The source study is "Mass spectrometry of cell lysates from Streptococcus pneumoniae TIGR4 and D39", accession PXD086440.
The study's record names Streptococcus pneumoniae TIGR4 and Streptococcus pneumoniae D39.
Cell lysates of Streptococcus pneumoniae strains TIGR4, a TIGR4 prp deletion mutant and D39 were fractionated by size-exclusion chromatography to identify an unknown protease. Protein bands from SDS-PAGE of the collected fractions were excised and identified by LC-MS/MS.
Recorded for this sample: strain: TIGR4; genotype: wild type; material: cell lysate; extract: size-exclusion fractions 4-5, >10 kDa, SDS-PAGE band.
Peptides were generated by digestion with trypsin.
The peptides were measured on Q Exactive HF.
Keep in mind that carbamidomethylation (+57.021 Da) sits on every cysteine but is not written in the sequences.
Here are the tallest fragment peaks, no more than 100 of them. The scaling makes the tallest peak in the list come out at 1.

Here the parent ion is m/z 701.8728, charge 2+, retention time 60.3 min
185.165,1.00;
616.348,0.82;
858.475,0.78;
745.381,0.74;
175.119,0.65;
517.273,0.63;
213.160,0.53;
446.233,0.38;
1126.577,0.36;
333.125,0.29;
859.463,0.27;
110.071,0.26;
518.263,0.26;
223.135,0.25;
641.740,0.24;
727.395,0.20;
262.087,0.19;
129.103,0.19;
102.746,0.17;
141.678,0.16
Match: LVANM(ox)LEVAGVDR (prob. 99%)
Mods: oxidation on M5
Chemical formula: C59H103N17O20S
Error: +1.7 ppm
Matched intensity: 72%
Backbone bonds with an ion: 7 of 12
Order not shown by the fragments: L1-V2, A3-M5, G10-D12
Assignments: y1 175.119 | a2 185.165 | b2 213.160 | internal NM(ox) 262.087 | internal ANM(ox) 333.125 | y4 446.233 | y5 517.273 | y6 616.348 | y7 745.381 | y8 858.475